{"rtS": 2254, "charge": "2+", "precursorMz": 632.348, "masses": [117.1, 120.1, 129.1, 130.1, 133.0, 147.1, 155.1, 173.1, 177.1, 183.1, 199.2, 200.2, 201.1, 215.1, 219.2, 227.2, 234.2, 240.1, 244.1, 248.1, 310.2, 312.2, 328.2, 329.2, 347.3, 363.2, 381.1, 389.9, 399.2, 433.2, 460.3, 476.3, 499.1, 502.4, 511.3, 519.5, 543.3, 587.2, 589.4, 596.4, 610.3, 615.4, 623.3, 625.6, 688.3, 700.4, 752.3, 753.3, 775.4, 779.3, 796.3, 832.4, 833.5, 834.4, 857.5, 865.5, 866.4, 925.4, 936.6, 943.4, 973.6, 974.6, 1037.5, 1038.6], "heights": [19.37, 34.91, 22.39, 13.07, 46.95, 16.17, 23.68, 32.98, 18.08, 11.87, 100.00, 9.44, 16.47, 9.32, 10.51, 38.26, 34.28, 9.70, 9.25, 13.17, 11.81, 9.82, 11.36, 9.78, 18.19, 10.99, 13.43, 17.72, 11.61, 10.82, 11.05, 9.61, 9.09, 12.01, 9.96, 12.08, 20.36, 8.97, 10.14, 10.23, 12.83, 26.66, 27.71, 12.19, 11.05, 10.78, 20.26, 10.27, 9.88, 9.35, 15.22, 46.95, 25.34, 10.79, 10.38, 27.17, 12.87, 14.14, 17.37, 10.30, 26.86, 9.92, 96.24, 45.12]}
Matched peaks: {"129.1": "y1-18", "147.1": "y1", "199.2": "a2", "227.2": "b2", "248.1": "y2", "310.2": "b3-18", "312.2": "y5^2", "328.2": "b3", "363.2": "y3", "399.2": "b4", "433.2": "y7^2", "476.3": "y4", "519.5": "y9^2", "752.3": "y6", "753.3": "y6 iso1", "865.5": "y7", "866.4": "y7 iso1", "936.6": "y8", "1037.5": "y9", "1038.6": "y9 iso1"}
Candidates: {"IITALEM[+15.9949]LDTK": 0.99}
Molecular formula: C55H98N12O19S; Explained intensity: 41%; Backbone bonds with an ion: 9 of 10; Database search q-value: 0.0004; Species: Ruminiclostridium cellulolyticum; Stretches of unproven order: none

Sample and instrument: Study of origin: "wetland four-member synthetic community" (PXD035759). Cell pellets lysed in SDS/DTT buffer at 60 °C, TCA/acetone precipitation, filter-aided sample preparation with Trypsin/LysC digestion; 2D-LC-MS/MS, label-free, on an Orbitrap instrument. Sample details: organism: Ruminiclostridium cellulolyticum + Desulfovibrio vulgaris + Methanospirillum hungatei + Methanosaeta concilii; strain: H10 + Hildenborough + JF-1 + GP6; material: cells (quad-culture cell pellet); medium: modified VM medium with 10 g/L cellulose. The protein sample was treated with trypsin for digestion. The measurements used LTQ Orbitrap Elite as the mass spectrometer and HCD for fragmentation. Expect fragment mass errors of up to 0.5 m/z.